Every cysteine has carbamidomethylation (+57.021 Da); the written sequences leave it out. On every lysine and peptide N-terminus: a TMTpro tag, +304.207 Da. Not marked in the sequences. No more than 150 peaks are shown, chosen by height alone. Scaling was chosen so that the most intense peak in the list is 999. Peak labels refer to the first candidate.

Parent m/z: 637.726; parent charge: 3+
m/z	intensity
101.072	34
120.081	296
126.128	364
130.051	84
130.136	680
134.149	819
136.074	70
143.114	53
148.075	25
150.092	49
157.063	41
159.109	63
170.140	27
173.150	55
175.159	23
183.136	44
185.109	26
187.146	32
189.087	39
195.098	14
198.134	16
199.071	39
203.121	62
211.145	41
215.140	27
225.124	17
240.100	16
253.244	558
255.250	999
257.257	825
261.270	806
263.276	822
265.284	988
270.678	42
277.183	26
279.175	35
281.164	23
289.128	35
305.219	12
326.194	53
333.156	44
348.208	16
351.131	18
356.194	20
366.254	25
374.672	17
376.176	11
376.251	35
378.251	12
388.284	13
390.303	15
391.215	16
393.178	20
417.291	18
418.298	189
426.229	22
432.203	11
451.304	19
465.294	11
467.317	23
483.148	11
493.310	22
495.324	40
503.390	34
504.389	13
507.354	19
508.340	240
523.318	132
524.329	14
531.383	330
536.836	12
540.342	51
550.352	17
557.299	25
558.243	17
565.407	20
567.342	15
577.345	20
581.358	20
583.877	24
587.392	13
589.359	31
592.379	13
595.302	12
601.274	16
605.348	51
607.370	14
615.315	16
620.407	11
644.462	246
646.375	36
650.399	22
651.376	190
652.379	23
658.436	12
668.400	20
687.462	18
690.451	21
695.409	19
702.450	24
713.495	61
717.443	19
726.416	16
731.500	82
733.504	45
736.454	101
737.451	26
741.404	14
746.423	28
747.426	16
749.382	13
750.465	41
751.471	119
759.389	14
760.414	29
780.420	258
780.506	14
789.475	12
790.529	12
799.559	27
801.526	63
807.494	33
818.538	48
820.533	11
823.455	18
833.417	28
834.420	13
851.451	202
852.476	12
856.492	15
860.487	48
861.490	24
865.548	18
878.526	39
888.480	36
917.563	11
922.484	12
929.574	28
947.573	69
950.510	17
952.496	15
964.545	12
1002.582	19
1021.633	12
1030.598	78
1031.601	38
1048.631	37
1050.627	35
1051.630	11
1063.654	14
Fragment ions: 508.340 y2 +GK, 750.465 y4 +IE, 418.298 b1 +L, 531.383 b2 +L, 644.462 b3 +L, 731.500 b4 +S, 818.538 b5 +S, 947.573 b6 +E, 1048.631 b7 +T, 713.495 b4-H2O, 929.574 b6-H2O, 1030.598 b7-H2O, 390.303 a1, 503.390 a2, 126.128 tag reporter, 130.136 tag reporter, 134.149 tag reporter, 504.389 a2 13C, 1031.601 b7-H2O 13C
Candidates:
- LLLSSETLIEGK - probable, 90%
Elemental formula: C74[13C]14H153N15[15N]4O26; Calculated mass: 1910.1585 Da; Explained intensity: 27%; Source protein: Adipocyte plasma membrane-associated protein (Apmap, G3H6Z8); Protein positions: 183-194; Species: Cricetulus griseus; Neutral mass: 1910.156 Da; Stretches of unproven order: I9-E10, G11-K12

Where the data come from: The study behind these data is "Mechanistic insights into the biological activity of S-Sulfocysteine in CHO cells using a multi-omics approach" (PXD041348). The sample material stems from Cricetulus griseus. Sample details: run type: fraction series; strain: CHO-K1 GS; material: cells; extract: tryptic peptides, high pH reversed-phase fraction; fraction: fraction 3. The enzyme used for digestion was trypsin. The data come from timsTOF Pro.